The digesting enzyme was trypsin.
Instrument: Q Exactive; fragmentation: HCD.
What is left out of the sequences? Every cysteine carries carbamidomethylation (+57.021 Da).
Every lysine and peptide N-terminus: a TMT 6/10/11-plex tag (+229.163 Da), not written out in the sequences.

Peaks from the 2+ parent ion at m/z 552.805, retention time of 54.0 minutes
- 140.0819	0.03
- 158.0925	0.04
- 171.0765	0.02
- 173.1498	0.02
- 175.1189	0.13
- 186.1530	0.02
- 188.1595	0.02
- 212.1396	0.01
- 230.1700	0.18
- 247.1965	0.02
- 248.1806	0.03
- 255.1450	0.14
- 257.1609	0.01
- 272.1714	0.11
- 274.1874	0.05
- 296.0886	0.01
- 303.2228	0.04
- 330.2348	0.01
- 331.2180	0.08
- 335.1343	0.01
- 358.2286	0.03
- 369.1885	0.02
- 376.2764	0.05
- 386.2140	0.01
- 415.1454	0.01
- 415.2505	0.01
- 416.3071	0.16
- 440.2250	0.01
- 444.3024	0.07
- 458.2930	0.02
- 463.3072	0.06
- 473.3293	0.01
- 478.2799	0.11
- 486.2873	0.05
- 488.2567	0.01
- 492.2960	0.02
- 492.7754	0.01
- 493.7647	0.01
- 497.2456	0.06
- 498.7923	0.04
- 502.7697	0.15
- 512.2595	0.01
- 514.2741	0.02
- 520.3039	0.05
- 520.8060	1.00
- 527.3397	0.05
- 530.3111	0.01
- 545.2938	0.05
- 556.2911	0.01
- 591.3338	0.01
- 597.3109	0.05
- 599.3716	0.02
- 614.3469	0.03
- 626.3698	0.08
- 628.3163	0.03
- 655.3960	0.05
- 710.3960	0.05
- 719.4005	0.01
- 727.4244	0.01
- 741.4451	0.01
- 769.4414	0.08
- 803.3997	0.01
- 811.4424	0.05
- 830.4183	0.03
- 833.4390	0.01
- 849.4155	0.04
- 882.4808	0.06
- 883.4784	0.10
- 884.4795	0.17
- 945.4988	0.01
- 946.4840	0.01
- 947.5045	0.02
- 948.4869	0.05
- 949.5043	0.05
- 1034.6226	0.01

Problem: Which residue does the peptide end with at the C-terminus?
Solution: Arginine, written R.

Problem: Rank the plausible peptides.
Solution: TIM(ox)QNPR, 0.99

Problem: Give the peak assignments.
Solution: y1-NH3+ (158.0925), y1+ (175.1189), cleaved tag (230.1700), y2-NH3+ (255.1450), y2+ (272.1714), a1+ (303.2228), b1+ (331.2180), y3-NH3+ (369.1885), y3+ (386.2140), a2+ (416.3071), b2+ (444.3024), y4-NH3+ (497.2456), y4+ (514.2741), precursor-CH4SO++ (520.8060), b3-CH4SO+ (527.3397), b3+ (591.3338), y5-CH4SO+ (597.3109), b4-CH4SO+ (655.3960), y6-CH4SO+ (710.3960), b4+ (719.4005), b5-CH4SO+ (769.4414), b5+ (833.4390)

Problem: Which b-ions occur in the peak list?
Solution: b1, b2, b3, b4 and b5.

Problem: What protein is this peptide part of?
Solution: Small ribosomal subunit protein uS13 (RPS18, P62269), residues 69 to 75.